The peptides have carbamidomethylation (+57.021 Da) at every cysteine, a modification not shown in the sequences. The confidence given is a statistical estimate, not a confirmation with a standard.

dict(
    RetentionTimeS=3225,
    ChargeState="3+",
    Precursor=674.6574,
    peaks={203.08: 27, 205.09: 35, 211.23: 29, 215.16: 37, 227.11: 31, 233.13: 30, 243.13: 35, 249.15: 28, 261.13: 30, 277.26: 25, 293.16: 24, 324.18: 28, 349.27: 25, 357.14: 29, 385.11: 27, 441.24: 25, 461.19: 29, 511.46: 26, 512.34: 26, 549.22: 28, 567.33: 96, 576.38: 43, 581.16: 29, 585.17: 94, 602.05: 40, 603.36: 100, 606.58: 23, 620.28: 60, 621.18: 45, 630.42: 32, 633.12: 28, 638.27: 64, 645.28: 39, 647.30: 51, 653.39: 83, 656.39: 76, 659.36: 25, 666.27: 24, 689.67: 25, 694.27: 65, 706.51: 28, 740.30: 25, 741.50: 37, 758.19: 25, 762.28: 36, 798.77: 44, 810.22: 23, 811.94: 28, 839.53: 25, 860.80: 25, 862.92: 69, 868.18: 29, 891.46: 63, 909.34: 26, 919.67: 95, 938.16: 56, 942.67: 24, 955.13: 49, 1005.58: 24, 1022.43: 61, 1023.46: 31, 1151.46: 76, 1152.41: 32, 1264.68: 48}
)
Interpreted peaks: none made
Proposed peptides: unknown
Neutral mass: 2020.950 Da

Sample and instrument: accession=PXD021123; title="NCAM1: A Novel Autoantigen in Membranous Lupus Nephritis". The sample derives from Homo sapiens. The proteins had been digested by trypsin. Mass spectrometer Orbitrap Fusion Lumos, fragmentation HCD. Fragment masses are of low resolution, good to about 0.5 m/z.